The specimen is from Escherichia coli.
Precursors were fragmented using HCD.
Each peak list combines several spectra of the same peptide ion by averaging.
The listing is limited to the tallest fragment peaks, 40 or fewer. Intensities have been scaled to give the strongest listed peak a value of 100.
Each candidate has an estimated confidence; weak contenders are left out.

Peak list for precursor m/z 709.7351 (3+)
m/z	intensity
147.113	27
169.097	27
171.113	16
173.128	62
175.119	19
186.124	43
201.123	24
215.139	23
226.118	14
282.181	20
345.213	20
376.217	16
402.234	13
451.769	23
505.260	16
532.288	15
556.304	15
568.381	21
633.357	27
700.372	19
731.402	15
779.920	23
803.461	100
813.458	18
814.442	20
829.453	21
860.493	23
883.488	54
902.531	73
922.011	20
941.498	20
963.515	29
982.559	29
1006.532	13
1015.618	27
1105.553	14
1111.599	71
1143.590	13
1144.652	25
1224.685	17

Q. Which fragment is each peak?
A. 147.113 -> y(1) +K, 376.217 -> y(3) +TQ, 505.260 -> y(4) +E, 633.357 -> y(5) +K, 803.461 -> y(7) +GI, 402.234 -> y(7)(2+), 902.531 -> y(8) +V, 451.769 -> y(8)(2+), 1015.618 -> y(9) +I, 1144.652 -> y(10) +E, 779.920 -> y(14)(2+), 829.453 -> y(15)(2+) +V, 171.113 -> b(2) +GI

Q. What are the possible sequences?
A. GIIK(cm)VGEEVEIVGIKETQK (confidence 99%)

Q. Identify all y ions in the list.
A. y1, y3, y4, y5, y7, y8, y9, y10, y14 and y15.

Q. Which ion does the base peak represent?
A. Ion y(7) is the peak at m/z 803.461: the last 7 residues (GIKETQK), charge 1+.